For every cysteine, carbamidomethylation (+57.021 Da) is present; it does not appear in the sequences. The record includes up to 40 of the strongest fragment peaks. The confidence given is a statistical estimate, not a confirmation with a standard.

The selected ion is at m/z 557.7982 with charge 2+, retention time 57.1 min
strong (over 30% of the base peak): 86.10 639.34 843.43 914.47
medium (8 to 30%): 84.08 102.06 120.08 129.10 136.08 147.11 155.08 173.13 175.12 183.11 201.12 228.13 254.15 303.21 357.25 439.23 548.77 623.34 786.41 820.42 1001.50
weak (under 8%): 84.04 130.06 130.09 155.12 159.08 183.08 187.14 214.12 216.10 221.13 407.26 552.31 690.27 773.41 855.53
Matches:
  LSAGFSIYTR, 0.99
Modified residues: none
Precursor error: -0.0 ppm
Matched intensity: 69%
From protein: Proteasome subunit beta type-1 (100121041, A0A7M7GFD8)
Protein positions: 52-61
Species: Nasonia vitripennis
Order not shown by the fragments: Y8-T9
Assignments:
  86.10 Imm-L/I
  120.08 Imm-F
  136.08 Imm-Y
  159.08 internal SA
  173.13 a2
  175.12 y1
  183.11 b2-H2O
  201.12 b2
  216.10 internal SAG
  254.15 b3-H2O
  439.23 y3
  552.31 y4
  639.34 y5
  786.41 y6
  843.43 y7
  914.47 y8
  1001.50 y9

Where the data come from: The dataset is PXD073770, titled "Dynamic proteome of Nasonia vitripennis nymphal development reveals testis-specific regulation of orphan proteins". The sample was sourced from Nasonia vitripennis. Protease: trypsin. Mass spectrometer: Q Exactive HF.